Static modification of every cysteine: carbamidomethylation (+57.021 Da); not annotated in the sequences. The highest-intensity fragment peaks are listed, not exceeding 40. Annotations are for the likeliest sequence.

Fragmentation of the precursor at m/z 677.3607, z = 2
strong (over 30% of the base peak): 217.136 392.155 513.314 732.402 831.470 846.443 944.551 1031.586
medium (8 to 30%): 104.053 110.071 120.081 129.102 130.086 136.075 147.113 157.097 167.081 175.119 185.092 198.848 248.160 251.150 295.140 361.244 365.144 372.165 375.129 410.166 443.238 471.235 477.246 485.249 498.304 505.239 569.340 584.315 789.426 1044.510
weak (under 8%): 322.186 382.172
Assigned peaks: 110.071 (Imm-H), 129.102 (y1-H2O+), 130.086 (y1-NH3+), 136.075 (Imm-Y), 147.113 (y1+), 157.097 (PS-CO internal), 167.081 (PS-H2O internal), 185.092 (PS internal), 248.160 (y2+), 251.150 (HL internal), 295.140 (a3+), 322.186 (AHL internal), 361.244 (y3+), 372.165 (YAH internal), 382.172 (a4+), 392.155 (b4-H2O+), 410.166 (b4+), 471.235 (VYAH internal), 485.249 (YAHL internal), 498.304 (y4+), 505.239 (b5-H2O+), 569.340 (y5+), 732.402 (y6+), 831.470 (y7+), 944.551 (y8+), 1031.586 (y9+)
Candidate: [Gln->pyro-Glu]-QNPSIVYAHLTK, 0.99
Mods: cyclisation to pyroglutamate on the N-terminus; Chemical formula: C62H96N16O18; Theoretical neutral mass: 1352.7089 Da; Bond coverage: 9 of 11; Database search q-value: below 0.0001; Protein: alpha-L-fucosidase (A0A3Q0KP50); Protein positions: 418-429; Observed mass: 1352.707 Da; Residues whose order the peaks leave open: Q1-P3

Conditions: The sample derives from Schistosoma mansoni. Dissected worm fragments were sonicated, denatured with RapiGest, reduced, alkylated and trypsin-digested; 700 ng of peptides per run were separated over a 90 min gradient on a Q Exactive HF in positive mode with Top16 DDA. Experimental condition: material: esophageal fragment of adult worm; time: adult, 45 days after mouse infection. Cleaved with trypsin. Instrument used: Q Exactive HF.